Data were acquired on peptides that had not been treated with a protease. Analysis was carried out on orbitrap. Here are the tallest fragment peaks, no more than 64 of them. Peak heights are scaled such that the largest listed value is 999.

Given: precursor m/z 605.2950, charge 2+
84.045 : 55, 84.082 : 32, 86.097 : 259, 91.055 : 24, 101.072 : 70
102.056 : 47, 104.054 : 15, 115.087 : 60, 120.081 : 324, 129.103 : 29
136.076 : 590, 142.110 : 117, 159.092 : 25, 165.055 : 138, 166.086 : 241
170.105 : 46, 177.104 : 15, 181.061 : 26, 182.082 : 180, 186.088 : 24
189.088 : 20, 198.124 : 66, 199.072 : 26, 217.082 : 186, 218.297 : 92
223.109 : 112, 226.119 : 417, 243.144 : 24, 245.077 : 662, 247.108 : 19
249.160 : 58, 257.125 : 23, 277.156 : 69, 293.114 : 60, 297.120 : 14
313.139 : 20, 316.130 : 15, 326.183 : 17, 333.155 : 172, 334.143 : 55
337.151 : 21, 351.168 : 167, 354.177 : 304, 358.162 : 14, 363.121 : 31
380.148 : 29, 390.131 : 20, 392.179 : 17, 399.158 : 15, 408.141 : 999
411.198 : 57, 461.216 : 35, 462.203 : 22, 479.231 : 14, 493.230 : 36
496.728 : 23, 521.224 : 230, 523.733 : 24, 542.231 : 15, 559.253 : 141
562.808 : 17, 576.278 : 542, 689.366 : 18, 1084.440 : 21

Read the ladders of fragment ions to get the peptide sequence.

Neutral mass 1208.575 Da (precursor m/z 605.2950, 2+).

The y series is read from the C-terminus and starts from water plus a proton (19.018):
y1 166.086: +147.068 = F
y2 223.109: +57.023 = G
y3 351.168: +128.059 = Q
y4 479.231: +128.063 = Q
y5 576.278: +97.047 = P
y6 689.366: +113.088 = L/I
Final y -> MH+: 520.22 = residues not identified by this step

The b ladder begins at 1.007 (a proton) and is read from the N-terminus:
b2 245.077: +244.070 = tentatively D + E, or M(+15.99) + P, order unknown
b3 408.141: +163.064 = Y
b4 521.224: +113.083 = L/I

Result: <gap 244.070>YLLPQQGF, incomplete where a mass is shown. L = Leu or Ile.

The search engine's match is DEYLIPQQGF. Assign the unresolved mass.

244.070 Da is DE, whose residues add up to 244.070.
Calculated mass 1208.571 Da; observed 1208.575 Da.

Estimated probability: 0.99
Peak annotations: 408.141 [b3]; 245.077 [b2]; 136.076 [Imm-Y]; 576.278 [y5]; 226.119 [PQ internal]; 120.081 [Imm-F]; 354.177 [PQQ internal]; 86.097 [Imm-L/I]; 166.086 [y1]; 521.224 [b4]; 217.082 [a2]; 333.155 [y3-18]; 351.168 [y3]; 559.253 [y5-17]; 223.109 [y2]; 101.072 [Imm-Q]; 277.156 [YL internal]; 198.124 [PQ-28 internal]; 293.114 [EY internal]; 249.160 [YL-28 internal]; 411.198 [PQQG internal]; 84.045 [Imm-E-18]; 334.143 [y3-17]; 102.056 [Imm-E]; 493.230 [a4]; 461.216 [y4-18]; 380.148 [a3]; 186.088 [QG internal]; 257.125 [QQ internal]; 462.203 [y4-17]; 390.131 [b3-18]; 689.366 [y6]; 479.231 [y4]